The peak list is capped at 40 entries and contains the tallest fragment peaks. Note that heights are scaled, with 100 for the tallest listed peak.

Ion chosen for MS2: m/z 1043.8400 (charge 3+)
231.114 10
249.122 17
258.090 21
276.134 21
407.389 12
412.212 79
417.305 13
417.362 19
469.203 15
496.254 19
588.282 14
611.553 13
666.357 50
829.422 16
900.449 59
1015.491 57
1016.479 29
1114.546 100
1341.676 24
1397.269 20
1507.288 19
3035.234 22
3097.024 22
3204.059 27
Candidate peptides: {"PPTYN(deam)KTNKFTYGFQNIVDAYGIGTYR": "less likely, 30%", "PPTYNKTN(deam)KFTYGFQNIVDAYGIGTYR": "less likely, 30%", "PPTYNKTNKFTYGFQ(deam)NIVDAYGIGTYR": "less likely, 20%", "PPTYNKTNKFTYGFQNIVDAYGIGTYR picked at isotope +1": "less likely, 10%"}
Protein: V-type proton ATPase 116 kDa subunit a 1 (ATP6V0A1, Q93050)
Residues: 361-387
Species: Homo sapiens
Fragment ions (first sequence): 231.114 [internal-FT-H2O], 249.122 [internal-FT], 276.134 [internal-FQ], 496.254 [y4], 588.282 [b10-NH3 2+], 666.357 [y6], 829.422 [y7], 900.449 [y8], 1015.491 [y9], 1114.546 [y10], 1341.676 [y12]

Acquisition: Derived from Homo sapiens. Recorded for this sample: material: eutopic endometrial stromal cells; clinical group: control (no endometriosis); method: SILAC spike-in standard, Q Exactive LC-MS/MS. The data were collected using HCD fragmentation.